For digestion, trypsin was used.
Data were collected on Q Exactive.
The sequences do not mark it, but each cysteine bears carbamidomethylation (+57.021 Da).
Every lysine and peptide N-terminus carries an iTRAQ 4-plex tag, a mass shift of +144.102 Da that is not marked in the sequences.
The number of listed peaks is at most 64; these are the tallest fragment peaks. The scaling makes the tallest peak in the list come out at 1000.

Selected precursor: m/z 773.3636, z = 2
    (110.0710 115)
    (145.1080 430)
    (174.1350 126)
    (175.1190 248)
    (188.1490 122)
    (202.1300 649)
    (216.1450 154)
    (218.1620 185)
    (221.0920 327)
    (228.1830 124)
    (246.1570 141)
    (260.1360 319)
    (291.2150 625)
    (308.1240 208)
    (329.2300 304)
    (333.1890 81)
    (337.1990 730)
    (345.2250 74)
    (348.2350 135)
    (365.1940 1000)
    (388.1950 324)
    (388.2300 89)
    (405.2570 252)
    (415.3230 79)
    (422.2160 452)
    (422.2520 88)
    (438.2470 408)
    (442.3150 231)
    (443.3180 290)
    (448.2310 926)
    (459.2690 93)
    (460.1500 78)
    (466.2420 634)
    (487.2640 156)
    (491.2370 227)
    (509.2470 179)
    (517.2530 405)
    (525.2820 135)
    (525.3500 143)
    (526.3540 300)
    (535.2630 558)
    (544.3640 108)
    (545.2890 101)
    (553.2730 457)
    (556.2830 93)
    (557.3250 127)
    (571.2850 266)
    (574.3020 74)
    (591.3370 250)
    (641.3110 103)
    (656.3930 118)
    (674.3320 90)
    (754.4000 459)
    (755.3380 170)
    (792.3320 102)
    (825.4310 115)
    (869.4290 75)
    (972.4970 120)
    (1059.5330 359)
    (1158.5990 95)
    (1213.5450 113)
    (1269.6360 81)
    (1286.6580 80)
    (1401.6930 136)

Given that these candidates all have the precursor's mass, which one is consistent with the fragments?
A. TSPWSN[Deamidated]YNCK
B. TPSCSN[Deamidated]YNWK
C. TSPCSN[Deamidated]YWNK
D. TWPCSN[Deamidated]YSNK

C, TSPCSN[Deamidated]YWNK.

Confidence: 0.99
Peak assignments: 145.1080 is whole tag, 218.1620 is a1, 246.1570 is b1, 291.2150 is y1, 333.1890 is b2, 388.2300 is y2-NH3, 405.2570 is y2, 591.3370 is y3, 754.4000 is y4, 792.3320 is b6, 869.4290 is y5, 1213.5450 is y8